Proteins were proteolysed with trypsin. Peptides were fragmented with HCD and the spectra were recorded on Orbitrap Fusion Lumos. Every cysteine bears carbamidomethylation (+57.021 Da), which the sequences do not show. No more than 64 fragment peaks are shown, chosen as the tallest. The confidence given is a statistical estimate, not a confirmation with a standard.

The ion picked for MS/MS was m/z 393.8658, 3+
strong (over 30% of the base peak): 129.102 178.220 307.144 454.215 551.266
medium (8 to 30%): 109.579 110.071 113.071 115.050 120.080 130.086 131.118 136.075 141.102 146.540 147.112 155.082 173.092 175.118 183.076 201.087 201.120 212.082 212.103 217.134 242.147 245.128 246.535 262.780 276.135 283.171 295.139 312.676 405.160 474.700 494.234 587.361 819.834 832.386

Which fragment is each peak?
y1 at 147.112, y2 at 307.144, y3 at 454.215, y4 at 551.266, y4++ at 276.135, b2 at 201.087, y1-H2O at 129.102, y1-NH3 at 130.086, b2-H2O at 183.076, a2 at 173.092, int(PFC) at 405.160, imm F at 120.080

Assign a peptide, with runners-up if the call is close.
EASK(gg)VPFCK
Probability correct: 0.99

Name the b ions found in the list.
b2.

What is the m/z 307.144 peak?
m/z 307.144 corresponds to y2, i.e. the last 2 residues (CK), charge 1+.